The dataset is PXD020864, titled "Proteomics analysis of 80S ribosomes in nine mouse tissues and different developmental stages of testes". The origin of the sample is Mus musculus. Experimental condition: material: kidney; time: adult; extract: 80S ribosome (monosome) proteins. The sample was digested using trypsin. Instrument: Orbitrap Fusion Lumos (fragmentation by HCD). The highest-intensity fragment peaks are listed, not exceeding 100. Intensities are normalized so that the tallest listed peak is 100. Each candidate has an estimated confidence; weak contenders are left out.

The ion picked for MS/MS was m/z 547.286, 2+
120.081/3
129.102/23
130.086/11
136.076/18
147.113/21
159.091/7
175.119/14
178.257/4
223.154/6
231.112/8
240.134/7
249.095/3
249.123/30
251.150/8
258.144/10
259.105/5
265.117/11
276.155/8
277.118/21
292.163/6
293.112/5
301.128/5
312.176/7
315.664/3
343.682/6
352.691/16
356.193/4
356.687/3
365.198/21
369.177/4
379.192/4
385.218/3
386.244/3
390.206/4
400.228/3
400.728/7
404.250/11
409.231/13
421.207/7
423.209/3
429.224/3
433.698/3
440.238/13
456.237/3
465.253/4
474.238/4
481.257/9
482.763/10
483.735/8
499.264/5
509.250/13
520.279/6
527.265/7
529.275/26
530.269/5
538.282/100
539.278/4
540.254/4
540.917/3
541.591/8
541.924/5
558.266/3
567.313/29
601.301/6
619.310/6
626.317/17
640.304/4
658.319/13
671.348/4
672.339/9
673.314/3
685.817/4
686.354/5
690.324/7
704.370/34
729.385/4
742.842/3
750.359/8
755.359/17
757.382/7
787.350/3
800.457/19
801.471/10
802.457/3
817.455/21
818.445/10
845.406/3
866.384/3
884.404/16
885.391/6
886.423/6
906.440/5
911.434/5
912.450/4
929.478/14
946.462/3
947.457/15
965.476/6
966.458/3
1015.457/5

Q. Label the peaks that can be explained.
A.
- 147.113: y1
- 276.155: y2
- 404.250: y3
- 567.313: y4
- 704.370: y5
- 352.691: y5(2+)
- 817.455: y6
- 409.231: y6(2+)
- 482.763: y7(2+)
- 277.118: b2
- 390.206: b3
- 527.265: b4
- 690.324: b5
- 947.457: b7
- 474.238: b7(2+)
- 129.102: y1-H2O
- 130.086: y1-NH3
- 258.144: y2-H2O
- 343.682: y5-H2O(2+)
- 400.228: y6-H2O(2+)
- 259.105: b2-H2O
- 509.250: b4-H2O
- 249.123: a2
- 499.264: a4
- 538.282: prec-H2O(2+)
- 223.154: int. LH-CO
- 251.150: int. LH
- 292.163: int. YK
- 301.128: int. HY
- 421.207: int. YKE
- 429.224: int. HYK
- 558.266: int. HYKE
- 120.081: immonium F
- 136.076: immonium Y

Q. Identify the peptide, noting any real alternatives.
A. EFLHYKEK 0.99
Likely interfering peptide: RKEDEVEEWQHR, charge 3, m/z 547.60; its peaks: y1 175.119, y2 312.176, y3 440.238, b4 529.275, y4 626.317, b5 658.319, y5 755.359, b6 757.382, y6 884.404, b7 886.423